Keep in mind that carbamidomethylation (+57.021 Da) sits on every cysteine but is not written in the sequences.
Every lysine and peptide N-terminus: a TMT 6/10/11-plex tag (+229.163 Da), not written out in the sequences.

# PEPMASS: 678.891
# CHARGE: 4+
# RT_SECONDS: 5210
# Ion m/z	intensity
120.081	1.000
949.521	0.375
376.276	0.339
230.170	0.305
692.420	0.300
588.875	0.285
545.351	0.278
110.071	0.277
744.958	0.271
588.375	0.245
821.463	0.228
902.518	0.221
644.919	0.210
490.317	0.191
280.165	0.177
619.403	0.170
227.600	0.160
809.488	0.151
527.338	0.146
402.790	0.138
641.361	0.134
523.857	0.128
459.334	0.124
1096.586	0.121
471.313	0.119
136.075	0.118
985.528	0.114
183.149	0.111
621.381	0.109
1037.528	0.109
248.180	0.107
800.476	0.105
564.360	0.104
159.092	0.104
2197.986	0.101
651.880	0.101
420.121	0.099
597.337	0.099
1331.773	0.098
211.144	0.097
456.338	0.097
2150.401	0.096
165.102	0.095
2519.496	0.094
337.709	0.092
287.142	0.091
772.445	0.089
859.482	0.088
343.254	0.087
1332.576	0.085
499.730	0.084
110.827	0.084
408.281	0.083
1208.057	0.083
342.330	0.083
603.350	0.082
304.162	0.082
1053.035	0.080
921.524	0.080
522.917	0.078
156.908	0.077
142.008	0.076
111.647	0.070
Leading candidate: TITFEQFQEALEELAKK
Confidence in the match: 98%
Elemental formula: C116[13C]12H205N24[15N]3O36; Backbone bonds with an ion: 12 of 16; Taxon: Mus musculus; Observed mass: 2711.535 Da; Stretches of unproven order: T1-T3, E9-A10, A15-K16
What each peak is:
376.28 → y_1
402.79 → y_3++
459.33 → y_4++
523.86 → y_5++
588.38 → y_6++
644.92 → y_7++
744.96 → y_9++
545.35 → b_3
692.42 → b_4
821.46 → b_5
949.52 → b_6
1096.59 → b_7
800.48 → y_10-NH3++
527.34 → b_3-H2O
921.52 → a_6
120.08 → immonium F
230.17 → intact tag
588.88 → y_6++ 13C

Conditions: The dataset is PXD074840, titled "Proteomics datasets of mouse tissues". Sample from Mus musculus. Tissue lysis in RIPA, acetone precipitation, trypsin digestion, TMT11plex labelling, ZIC-HILIC glycopeptide enrichment; Vanquish Neo nanoLC, Orbitrap Exploris 240, DDA stepped HCD. The sample: strain: C57BL/6N; sex: male and female mixed in TMT set. Proteolytic enzyme: trypsin. Which instrument and fragmentation? Orbitrap Exploris 240 and HCD.